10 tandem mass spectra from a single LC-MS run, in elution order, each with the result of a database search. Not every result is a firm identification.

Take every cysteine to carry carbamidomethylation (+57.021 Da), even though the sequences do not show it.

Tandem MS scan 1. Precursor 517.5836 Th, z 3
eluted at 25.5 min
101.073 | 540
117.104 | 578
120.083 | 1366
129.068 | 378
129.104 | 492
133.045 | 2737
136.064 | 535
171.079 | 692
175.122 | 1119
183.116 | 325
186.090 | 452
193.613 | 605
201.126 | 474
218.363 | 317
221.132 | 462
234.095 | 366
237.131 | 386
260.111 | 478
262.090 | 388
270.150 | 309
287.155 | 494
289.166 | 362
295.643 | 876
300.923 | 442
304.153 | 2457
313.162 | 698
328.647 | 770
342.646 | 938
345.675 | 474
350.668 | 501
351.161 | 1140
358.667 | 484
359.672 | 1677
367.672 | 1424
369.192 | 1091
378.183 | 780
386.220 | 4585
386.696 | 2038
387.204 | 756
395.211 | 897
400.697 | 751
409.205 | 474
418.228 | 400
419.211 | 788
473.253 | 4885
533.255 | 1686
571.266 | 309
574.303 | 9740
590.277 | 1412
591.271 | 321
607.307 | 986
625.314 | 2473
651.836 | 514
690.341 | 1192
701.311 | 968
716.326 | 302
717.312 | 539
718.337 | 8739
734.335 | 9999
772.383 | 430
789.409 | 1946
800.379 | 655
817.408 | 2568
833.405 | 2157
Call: FRNN(+0.98)GQVCTSPNR
Match probability: 70%
Not ruled out: FRN(+0.98)NGQVCTSPNR (30%)
Same sequence; the site is what is uncertain.
Matched peaks, taking the likeliest candidate: {"y6": 734.335, "y5": 574.303, "b6": 718.337, "y4": 473.253, "y3": 386.220, "imm. C(cam)": 133.045, "b7": 817.408, "y7": 833.405, "a7": 789.409, "b4": 533.255, "b6^2": 359.672, "y6^2": 367.672, "b5": 590.277, "imm. F": 120.083, "a6": 690.341, "b6-17^2": 351.161, "y1": 175.122, "y3-17": 369.192, "b6-17": 701.311, "b5^2": 295.643, "b7-17^2": 400.697, "b7-17": 800.379, "y3^2": 193.613, "imm. Q": 101.073, "y6-17": 717.312, "b6-18^2": 350.668, "b2-17": 287.155, "y6-18^2": 358.667, "int(VC)": 260.111, "b7^2": 409.205, "int(GQ)": 186.090, "b3": 418.228, "int(CT)": 262.090, "y4^2": 237.131, "int(CT-28)": 234.095, "y2": 289.166, "y6-18": 716.326}

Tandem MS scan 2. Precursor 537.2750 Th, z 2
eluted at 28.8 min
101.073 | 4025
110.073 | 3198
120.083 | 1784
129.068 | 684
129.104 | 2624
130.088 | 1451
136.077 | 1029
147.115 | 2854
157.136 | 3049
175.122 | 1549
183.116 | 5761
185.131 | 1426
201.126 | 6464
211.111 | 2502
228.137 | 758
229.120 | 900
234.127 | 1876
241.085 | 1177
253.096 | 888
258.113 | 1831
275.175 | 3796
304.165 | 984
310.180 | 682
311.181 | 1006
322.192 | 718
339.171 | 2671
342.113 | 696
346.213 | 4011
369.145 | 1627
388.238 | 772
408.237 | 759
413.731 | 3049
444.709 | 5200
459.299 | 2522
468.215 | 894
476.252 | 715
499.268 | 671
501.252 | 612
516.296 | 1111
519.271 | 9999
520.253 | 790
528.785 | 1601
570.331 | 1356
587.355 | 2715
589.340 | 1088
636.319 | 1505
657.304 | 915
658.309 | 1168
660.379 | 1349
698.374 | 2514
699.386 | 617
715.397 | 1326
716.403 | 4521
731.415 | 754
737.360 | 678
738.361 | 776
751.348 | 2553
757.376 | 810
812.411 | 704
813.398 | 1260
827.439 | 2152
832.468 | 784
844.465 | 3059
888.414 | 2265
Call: ALHDAQFRD isolated at M+1
Match probability: 65%
Not ruled out: another sequence or form (35%)
Matched peaks: {"y7^2": 444.709, "imm. Q": 101.073, "imm. H": 110.073, "a2": 157.136, "y6": 751.348, "y7": 888.414, "imm. F": 120.083, "b6": 636.319, "b2": 185.131, "b3": 322.192, "y8^2": 501.252}

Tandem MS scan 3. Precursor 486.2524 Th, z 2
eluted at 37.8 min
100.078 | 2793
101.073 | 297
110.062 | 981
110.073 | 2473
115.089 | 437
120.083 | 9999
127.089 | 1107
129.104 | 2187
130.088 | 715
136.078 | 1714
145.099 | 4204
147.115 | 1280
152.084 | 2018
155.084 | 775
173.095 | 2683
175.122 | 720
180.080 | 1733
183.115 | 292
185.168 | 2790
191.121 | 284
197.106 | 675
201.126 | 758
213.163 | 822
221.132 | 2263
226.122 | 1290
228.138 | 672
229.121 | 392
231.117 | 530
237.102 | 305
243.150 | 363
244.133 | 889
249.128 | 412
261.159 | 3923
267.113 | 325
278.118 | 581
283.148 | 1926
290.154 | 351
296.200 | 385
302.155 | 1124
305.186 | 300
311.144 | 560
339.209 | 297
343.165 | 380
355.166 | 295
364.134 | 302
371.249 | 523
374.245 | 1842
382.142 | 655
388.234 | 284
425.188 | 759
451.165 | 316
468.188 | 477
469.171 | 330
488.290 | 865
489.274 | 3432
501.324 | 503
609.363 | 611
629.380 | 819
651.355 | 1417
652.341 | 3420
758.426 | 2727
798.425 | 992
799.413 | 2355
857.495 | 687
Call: ATFYN(+0.98)INK
Match probability: 98%
Not ruled out: none
Modifications: deamidation on N5 | Elemental formula: C45H66N10O14 | From protein: Enolase (eno, A0A1D2K5L8)
Matched peaks: {"imm. F": 120.083, "a2": 145.099, "y2": 261.159, "y4": 489.274, "y5": 652.341, "b2": 173.095, "y6": 799.413, "int(TF-28)": 221.132, "y1-18": 129.104, "int(FY-28)": 283.148, "y3": 374.245, "imm. Y": 136.078, "y1": 147.115, "b3-18": 302.155, "y2-17": 244.133, "b2-18": 155.084, "int(N(+0.98)I-28)": 201.126, "y1-17": 130.088, "int(IN)": 228.138, "int(FY)": 311.144, "int(TF-18)": 231.117, "int(TF)": 249.128, "int(N(+0.98)I)": 229.121, "int(N(+0.98)IN)": 343.165, "y2-18": 243.150}

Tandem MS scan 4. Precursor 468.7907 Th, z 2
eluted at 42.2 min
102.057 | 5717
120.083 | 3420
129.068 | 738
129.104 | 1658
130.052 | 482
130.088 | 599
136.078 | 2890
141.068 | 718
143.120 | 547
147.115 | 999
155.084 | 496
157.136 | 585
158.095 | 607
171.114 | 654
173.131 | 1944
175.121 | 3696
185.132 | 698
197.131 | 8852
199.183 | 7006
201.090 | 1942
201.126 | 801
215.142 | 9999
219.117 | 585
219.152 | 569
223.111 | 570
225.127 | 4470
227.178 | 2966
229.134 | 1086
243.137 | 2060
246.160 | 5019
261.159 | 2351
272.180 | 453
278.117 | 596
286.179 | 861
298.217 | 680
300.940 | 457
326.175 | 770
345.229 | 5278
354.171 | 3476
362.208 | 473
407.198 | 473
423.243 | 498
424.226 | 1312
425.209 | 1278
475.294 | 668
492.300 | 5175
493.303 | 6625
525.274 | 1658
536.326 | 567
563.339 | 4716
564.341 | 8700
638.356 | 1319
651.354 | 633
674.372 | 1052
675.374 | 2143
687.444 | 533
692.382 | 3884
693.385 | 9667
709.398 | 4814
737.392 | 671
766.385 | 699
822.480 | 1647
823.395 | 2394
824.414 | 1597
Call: LLAYAKEK isolated at M+1
Match probability: 75%
Not ruled out: another sequence or form (25%)
Matched peaks: {"a2": 199.183, "imm. E": 102.057, "y6": 709.398, "b2": 227.178, "imm. Y": 136.078, "y1-18": 129.104, "y7": 822.480, "y5": 638.356, "y1": 147.115, "b3": 298.217, "y4": 475.294, "y1-17": 130.088}

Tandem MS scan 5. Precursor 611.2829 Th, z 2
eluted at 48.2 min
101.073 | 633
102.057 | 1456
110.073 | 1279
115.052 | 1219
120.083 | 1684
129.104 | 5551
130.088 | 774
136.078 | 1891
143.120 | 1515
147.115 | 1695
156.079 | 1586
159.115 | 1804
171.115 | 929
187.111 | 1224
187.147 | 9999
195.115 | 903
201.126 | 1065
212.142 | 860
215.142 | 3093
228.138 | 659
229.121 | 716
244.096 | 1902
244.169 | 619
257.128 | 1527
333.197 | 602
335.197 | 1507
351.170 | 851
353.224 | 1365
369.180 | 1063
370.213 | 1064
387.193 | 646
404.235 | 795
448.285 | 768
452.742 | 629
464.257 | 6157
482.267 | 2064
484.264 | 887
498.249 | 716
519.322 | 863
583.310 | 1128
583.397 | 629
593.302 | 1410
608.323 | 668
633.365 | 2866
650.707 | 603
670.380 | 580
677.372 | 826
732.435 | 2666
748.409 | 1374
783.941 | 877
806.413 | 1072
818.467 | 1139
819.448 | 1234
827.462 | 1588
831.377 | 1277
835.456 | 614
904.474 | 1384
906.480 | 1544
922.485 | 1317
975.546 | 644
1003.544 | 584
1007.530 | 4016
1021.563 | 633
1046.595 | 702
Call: GGEFGCMIITH
Match probability: 75%
Not ruled out: another sequence or form (25%)
Matched peaks: {"b3": 244.096, "imm. F": 120.083, "y1": 156.079, "y2": 257.128, "imm. E": 102.057, "imm. H": 110.073, "b2": 115.052, "y3": 370.213}

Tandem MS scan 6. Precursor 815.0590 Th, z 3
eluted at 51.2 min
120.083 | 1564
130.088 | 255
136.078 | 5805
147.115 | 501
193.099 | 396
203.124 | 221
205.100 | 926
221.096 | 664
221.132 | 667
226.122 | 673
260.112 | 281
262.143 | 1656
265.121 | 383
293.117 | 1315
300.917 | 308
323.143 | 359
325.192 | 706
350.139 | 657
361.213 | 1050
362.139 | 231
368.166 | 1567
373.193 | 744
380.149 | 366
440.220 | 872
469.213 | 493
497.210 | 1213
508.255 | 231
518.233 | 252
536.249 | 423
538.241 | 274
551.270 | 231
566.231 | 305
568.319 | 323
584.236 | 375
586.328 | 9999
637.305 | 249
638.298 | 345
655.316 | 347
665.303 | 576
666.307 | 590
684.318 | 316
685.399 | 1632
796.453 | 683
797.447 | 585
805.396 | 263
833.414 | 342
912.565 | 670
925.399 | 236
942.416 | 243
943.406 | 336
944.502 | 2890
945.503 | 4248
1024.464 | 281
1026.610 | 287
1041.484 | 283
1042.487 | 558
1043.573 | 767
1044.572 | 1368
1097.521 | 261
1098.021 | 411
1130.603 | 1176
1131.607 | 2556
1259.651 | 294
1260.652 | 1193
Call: TFTNQQGDREADFVNCVVWR isolated at M+1
Match probability: 35%
Not ruled out: another sequence or form (65%)
Matched peaks: {"imm. F": 120.083, "a2": 221.132, "y18^2 isotope": 1098.021, "y6": 833.414, "b18^2": 1041.484, "y18^2": 1097.521, "b16^2": 942.416}

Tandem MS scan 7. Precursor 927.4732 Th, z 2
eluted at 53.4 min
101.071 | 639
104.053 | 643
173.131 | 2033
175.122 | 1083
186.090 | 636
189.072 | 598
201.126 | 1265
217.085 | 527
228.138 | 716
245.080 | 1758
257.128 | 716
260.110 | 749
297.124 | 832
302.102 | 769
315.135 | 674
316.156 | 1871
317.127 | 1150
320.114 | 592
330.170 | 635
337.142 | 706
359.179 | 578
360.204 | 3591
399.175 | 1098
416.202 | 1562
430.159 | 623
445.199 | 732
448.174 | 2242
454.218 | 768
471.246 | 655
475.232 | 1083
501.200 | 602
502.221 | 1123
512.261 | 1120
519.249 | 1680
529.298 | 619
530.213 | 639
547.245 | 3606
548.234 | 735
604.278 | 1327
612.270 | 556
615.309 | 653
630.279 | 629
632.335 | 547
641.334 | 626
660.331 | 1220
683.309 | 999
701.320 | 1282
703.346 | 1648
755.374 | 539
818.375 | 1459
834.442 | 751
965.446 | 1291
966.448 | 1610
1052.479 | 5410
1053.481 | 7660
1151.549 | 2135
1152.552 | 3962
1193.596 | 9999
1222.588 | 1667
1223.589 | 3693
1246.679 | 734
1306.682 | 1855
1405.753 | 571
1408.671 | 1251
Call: MGMQVIPFDASQSSINK isolated at M+1
Match probability: 90%
Not ruled out: none
Modifications: none | Elemental formula: C79H129N21O26S2 | From protein: Aspartate carbamoyltransferase (pyrB, A0A1D2LD53)
Matched peaks: {"y11": 1193.596, "b5": 547.245, "b4": 448.174, "y12": 1306.682, "a5": 519.249, "int(GMQV)": 416.202, "b6": 660.331, "b3-18": 302.102, "y8": 834.442, "imm. M": 104.053, "imm. Q": 101.071, "b5-17": 530.213, "b4-18": 430.159, "b2": 189.072, "b3": 320.114, "int(MQV)": 359.179, "y13": 1405.753, "a6": 632.335}

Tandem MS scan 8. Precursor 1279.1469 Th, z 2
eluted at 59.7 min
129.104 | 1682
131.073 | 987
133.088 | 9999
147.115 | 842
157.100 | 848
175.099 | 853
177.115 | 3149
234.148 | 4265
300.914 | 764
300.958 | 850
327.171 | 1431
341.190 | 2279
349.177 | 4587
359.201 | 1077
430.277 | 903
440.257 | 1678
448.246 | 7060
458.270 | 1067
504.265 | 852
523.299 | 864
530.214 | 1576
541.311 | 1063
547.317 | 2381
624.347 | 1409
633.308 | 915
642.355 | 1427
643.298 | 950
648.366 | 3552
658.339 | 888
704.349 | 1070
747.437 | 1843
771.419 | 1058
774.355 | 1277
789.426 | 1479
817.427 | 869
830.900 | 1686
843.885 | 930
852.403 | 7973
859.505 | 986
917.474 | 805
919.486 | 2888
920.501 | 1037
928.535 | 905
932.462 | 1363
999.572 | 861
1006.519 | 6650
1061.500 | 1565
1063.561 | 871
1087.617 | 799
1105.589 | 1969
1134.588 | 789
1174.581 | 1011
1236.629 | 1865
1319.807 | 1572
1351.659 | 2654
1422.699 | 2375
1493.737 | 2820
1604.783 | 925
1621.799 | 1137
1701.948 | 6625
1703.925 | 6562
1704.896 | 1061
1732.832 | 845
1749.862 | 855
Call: LSGTVTTFQQAADMVSGDVTVVDSK isolated at M+1
Match probability: 99%
Not ruled out: none
Modifications: none | Elemental formula: C108H178N28O41S
Matched peaks: {"y4": 448.246, "y10": 1006.519, "y3": 349.177, "y2": 234.148, "y6": 648.366, "y9": 919.486, "y15": 1493.737, "y13": 1351.659, "y5": 547.317, "y14": 1422.699, "b4-18": 341.190, "y11": 1105.589, "y12": 1236.629, "y7": 747.437, "y1-18": 129.104, "b5-18": 440.257, "b8-18": 789.426, "b7-18": 642.355, "y16": 1621.799, "b4": 359.201, "b5": 458.270, "b6-18": 541.311, "y16-17": 1604.783, "b10": 1063.561, "y17": 1749.862, "y17-17": 1732.832, "y1": 147.115, "b11": 1134.588}

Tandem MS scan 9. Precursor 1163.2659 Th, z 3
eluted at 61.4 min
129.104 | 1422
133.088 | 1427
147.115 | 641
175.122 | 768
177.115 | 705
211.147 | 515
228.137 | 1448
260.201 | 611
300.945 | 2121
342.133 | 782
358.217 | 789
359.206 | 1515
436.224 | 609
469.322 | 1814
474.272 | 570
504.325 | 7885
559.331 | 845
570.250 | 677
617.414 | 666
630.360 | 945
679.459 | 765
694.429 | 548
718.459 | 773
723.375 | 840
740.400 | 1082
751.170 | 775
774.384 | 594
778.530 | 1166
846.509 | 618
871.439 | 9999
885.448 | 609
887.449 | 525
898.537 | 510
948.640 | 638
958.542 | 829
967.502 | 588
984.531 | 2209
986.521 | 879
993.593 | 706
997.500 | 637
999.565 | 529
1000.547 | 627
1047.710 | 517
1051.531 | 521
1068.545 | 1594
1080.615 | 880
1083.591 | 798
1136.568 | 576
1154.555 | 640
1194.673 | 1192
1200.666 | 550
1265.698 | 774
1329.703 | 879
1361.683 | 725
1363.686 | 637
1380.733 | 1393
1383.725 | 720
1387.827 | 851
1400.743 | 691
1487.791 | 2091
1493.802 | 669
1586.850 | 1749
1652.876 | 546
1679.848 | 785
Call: LKVFSDYNTPNTALDQGELDANSFQTLPFLK isolated at M+1
Match probability: 75%
Not ruled out: LKVFSDYNTPN(+0.98)TALDQGELDANSFQTLPFLK (15%); LKVFSDYNTPNTALDQ(+0.98)GELDANSFQTLPFLK (10%)
The extra dalton could be deamidation or an isotope peak.
From protein: Lipoprotein (metQ, A0A1D2KXD6)
Matched peaks, taking the likeliest candidate: {"y4": 504.325, "b9": 1068.545, "y1-18": 129.104, "y12": 1380.733, "y10": 1194.673, "y9": 1080.615, "int(LPF)": 358.217, "b15": 1679.848, "y11": 1265.698, "y6": 718.459, "y8": 993.593, "y13": 1493.802, "y5": 617.414, "y1": 147.115, "b18^2": 997.500, "y12-17": 1363.686, "y7": 846.509, "y2": 260.201, "b8": 967.502, "b9-17": 1051.531}

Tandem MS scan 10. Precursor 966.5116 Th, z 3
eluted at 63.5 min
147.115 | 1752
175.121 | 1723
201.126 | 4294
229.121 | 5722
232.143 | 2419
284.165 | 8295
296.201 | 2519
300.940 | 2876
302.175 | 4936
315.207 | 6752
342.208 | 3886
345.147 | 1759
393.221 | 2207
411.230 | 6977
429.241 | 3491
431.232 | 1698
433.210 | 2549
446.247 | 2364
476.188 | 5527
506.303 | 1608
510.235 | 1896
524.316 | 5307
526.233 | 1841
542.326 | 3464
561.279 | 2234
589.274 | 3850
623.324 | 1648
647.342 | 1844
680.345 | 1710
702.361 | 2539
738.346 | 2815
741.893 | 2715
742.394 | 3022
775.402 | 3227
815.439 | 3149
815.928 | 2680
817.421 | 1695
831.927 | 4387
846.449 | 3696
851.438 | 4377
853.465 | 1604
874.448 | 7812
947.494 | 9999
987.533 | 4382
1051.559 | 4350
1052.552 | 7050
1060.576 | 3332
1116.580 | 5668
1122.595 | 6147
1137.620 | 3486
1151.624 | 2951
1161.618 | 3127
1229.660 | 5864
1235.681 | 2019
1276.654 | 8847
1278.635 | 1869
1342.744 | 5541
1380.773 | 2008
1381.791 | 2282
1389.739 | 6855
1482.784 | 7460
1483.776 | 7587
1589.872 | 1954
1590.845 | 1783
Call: VNNTLIMHTLPGN(+0.98)ANAIASLIDNSQFK
Match probability: 50%
Not ruled out: VNNTLIMHTLPGNAN(+0.98)AIASLIDNSQFK (30%); another sequence or form (20%)
Same sequence; the site is what is uncertain.
Matched peaks, taking the likeliest candidate: {"y8-17": 947.494, "y10": 1122.595, "b16^2": 831.927, "y7": 851.438, "y9": 1051.559, "int(LID)": 342.208, "int(SLID)": 429.241, "b10": 1137.620, "y6": 738.346, "y11": 1235.681, "int(PGN(+0.98)ANA)": 526.233, "y1": 147.115, "y5": 623.324}

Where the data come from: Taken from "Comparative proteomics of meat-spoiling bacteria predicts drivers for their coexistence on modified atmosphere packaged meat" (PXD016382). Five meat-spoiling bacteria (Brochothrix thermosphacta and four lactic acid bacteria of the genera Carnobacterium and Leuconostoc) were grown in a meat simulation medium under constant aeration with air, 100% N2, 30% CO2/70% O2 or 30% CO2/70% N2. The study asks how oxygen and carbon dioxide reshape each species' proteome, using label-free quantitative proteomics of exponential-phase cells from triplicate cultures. The sample: material: bacterial cells; medium: meat simulation medium; time: exponential growth phase. For digestion, trypsin was used. Mass spectrometer: Q Exactive HF-X. Fragmentation method: HCD.